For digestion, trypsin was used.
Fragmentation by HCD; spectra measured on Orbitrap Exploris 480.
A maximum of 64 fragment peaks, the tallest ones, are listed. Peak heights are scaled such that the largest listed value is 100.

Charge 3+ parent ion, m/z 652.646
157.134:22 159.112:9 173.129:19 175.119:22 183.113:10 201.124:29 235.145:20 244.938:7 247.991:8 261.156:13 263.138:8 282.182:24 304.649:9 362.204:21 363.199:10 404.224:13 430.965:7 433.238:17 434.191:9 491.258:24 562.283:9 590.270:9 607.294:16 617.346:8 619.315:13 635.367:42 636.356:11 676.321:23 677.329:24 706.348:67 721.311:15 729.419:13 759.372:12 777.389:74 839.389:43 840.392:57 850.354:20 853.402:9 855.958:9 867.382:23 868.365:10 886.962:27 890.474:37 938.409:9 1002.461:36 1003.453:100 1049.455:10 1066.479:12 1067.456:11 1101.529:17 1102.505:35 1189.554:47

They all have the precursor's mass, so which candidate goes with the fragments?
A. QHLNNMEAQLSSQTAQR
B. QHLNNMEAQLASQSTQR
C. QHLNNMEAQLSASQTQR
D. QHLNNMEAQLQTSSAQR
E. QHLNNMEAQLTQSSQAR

Which one? B, QHLNNMEAQLASQSTQR.

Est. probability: 0.90
Annotated peaks: 175.12 y1, 404.22 y3, 434.19 b7^2+, 491.26 y4, 590.27 b5-17, 607.29 b5, 619.32 y5, 706.35 y6, 721.31 b6-17, 759.37 y7-18, 777.39 y7, 839.39 a7, 850.35 b7-17, 867.38 b7, 890.47 y8, 938.41 b8, 1049.46 b9-17, 1066.48 b9